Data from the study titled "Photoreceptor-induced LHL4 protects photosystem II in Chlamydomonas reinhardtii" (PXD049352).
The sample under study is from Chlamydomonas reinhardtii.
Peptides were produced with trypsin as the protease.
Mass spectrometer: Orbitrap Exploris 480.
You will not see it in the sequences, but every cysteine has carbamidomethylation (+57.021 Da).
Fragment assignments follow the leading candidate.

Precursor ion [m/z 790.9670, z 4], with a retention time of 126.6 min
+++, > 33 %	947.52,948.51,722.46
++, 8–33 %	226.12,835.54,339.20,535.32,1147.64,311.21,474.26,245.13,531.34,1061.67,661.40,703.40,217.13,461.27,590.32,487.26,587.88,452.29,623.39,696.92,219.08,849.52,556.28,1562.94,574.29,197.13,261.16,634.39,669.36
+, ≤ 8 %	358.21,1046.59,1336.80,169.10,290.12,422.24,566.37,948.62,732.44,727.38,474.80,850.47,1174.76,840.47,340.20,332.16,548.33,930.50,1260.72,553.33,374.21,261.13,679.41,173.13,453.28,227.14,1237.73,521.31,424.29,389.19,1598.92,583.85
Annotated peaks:
169.10 → internal PA
197.13 → internal VP
217.13 → internal PF-CO
219.08 → internal M[+15.9949]A
226.12 → internal PAG
227.14 → b2
245.13 → internal PF
261.13 → internal LM[+15.9949]
261.16 → y2
290.12 → internal M[+15.9949]AA
332.16 → internal LM[+15.9949]A
339.20 → internal AAVP
358.21 → internal PFI
374.21 → internal LLM[+15.9949]
389.19 → internal M[+15.9949]AAV
452.29 → internal PAGLI
453.28 → internal PNKL
461.27 → y4
474.26 → y8²⁺
474.80 → b9²⁺
487.26 → internal PFIE
531.34 → b10²⁺
553.33 → internal PAGLIT
566.37 → internal PNKLL
574.29 → internal PFIES
587.88 → b11²⁺
590.32 → y5
623.39 → internal PNKLLG
661.40 → b12²⁺
679.41 → b6
696.92 → b13²⁺
703.40 → y6
732.44 → b14²⁺
849.52 → b8
850.47 → y7
930.50 → y8-NH3
947.52 → y8
1046.59 → y9
1061.67 → b10
1147.64 → y10
1174.76 → b11
1260.72 → y11
1562.94 → b15
1598.92 → y15
Putative peptide: [+27.9949]-VVPNKLLGVLLM[+15.9949]AAVPAGLITVPFIESINK
Estimated confidence: 65%
Other contenders: -